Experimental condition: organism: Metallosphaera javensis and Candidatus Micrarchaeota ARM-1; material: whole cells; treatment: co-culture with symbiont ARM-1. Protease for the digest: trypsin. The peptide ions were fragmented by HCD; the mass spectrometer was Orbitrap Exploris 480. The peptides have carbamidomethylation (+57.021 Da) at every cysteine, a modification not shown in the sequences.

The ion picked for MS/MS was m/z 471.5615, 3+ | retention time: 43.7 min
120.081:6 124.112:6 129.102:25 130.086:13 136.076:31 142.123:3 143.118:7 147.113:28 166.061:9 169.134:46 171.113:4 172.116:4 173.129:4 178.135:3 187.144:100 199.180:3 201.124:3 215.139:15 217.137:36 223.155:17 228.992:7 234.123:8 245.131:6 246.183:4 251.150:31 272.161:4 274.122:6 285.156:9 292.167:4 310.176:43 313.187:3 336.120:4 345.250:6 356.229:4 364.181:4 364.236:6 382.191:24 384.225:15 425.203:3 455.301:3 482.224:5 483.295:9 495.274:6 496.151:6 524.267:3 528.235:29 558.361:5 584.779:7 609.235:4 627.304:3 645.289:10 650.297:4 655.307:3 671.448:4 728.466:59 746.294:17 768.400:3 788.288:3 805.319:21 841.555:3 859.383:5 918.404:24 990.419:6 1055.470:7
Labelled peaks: [(147.113, "y1"), (310.176, "y2"), (425.203, "y3"), (482.224, "y4"), (645.289, "y5"), (805.319, "y6"), (918.404, "y7"), (1055.470, "y8"), (528.235, "y8 2+"), (584.779, "y9 2+"), (650.297, "y10 2+"), (245.131, "b2"), (495.274, "b4"), (129.102, "y1-H2O"), (130.086, "y1-NH3"), (292.167, "y2-H2O"), (788.288, "y6-NH3"), (217.137, "a2"), (336.120, "internal YGD"), (364.236, "internal LHI"), (382.191, "internal MLH"), (496.151, "internal CYGD"), (524.267, "internal LHIC"), (136.076, "Y immonium")]
Peptide call: LMLHICYGDYK (confidence 99%)
PTMs: only the fixed ones; Cleavages seen: 10 of 10; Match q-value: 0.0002; Measured neutral mass: 1411.663 Da; Stretches of unproven order: none